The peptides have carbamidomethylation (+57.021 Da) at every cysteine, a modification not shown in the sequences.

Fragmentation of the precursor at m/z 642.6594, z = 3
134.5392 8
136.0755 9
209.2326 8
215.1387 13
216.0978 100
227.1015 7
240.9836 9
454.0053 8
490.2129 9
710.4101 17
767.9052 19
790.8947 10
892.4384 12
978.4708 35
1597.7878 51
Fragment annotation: 892.44 -> y8; 1597.79 -> y14; 216.10 -> b2 +TN; 790.89 -> y14-NH3++; 215.14 -> internal TL; 227.10 -> internal PE
Proposed peptide: TNIPELQHTPTLAEM(+15.99)SK 60%
Observed mass: 1924.956 Da

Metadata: The biological material was derived from Flavobacterium johnsoniae. The sample: strain: CJ1827 (streptomycin-resistant derivative of ATCC 17061); material: cell lysate; medium: Casitone Yeast Extract (CYE); extract: anti-GFP co-immunoprecipitation after DSSO cross-linking. Enzyme used for proteolysis: trypsin. The data come from Q Exactive Plus. Fragments with a clear isotope pattern were recalculated as singly charged ions.